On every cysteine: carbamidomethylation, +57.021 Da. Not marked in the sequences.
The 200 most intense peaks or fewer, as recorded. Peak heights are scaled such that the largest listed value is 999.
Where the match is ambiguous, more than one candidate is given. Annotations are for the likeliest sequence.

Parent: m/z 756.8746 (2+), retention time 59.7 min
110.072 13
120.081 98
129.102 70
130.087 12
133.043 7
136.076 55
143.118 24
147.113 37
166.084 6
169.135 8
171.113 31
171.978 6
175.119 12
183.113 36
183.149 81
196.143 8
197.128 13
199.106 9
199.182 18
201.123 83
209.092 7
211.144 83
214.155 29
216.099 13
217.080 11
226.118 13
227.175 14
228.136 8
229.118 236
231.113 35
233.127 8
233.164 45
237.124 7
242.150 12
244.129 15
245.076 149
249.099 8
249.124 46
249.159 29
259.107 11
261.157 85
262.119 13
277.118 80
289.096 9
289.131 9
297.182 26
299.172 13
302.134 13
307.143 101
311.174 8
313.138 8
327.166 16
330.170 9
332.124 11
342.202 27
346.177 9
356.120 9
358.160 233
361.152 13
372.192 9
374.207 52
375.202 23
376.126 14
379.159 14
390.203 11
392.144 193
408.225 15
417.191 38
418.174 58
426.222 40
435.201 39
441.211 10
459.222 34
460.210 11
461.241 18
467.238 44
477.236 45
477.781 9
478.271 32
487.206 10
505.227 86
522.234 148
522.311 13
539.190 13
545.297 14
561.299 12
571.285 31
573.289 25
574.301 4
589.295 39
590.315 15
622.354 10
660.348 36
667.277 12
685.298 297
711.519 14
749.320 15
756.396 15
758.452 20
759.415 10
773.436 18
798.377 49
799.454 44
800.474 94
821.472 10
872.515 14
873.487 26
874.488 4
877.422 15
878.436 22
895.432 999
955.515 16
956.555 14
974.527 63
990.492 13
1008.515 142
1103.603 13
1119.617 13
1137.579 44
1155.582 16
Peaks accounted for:
m/z 120.081: imm F
m/z 129.102: y1-H2O
m/z 130.087: y1-NH3
m/z 133.043: imm C(cam)
m/z 136.076: imm Y
m/z 147.113: y1
m/z 183.149: internal-LP-CO
m/z 201.123: a2
m/z 211.144: internal-LP
m/z 216.099: internal-SQ
m/z 217.080: internal-DE-CO
m/z 229.118: b2
m/z 233.164: internal-FL-CO
m/z 245.076: internal-DE
m/z 249.124: internal-EF-CO
m/z 259.107: internal-EF-H2O
m/z 261.157: internal-FL
m/z 277.118: internal-EF
m/z 289.096: internal-QC
m/z 289.131: y2-H2O
m/z 307.143: y2
m/z 358.160: b3
m/z 361.152: internal-YSQ-H2O
m/z 372.192: internal-EFL-H2O
m/z 374.207: internal-PIY
m/z 376.126: internal-SQC
m/z 379.159: internal-YSQ
m/z 390.203: internal-EFL
m/z 392.144: internal-DEF
m/z 417.191: y3-H2O
m/z 418.174: y3-NH3
m/z 435.201: y3
m/z 461.241: internal-PIYS
m/z 477.236: a4
m/z 505.227: b4
m/z 522.234: y4
m/z 539.190: internal-YSQC
m/z 589.295: internal-PIYSQ
m/z 685.298: y5
m/z 798.377: y6
m/z 877.422: y7-H2O
m/z 895.432: y7
m/z 1008.515: y8
m/z 1137.579: y9-H2O
m/z 1155.582: y9
ID: LDEFLPIYSQCK
Assignment confidence: 99%
Competing matches: -
Theoretical neutral mass: 1511.7330 Da; Intensity explained: 74%; Bonds covered: 10 of 11; Protein: Myosin light chain alkali (LOC410058, A0A7M7LM34); Protein's organism: Apis mellifera; Measured neutral mass: 1511.735 Da

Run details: This one is from Apis mellifera. The study asks why honey bees selected for royal jelly production raise far more queens, focusing on sensory differences in nurse bees. Antennal proteomes of nurse bees from unselected Italian bees and royal jelly bees (3 colonies each) were compared by label-free quantification. For digestion, trypsin was used. The experiment used Q Exactive as its mass spectrometer.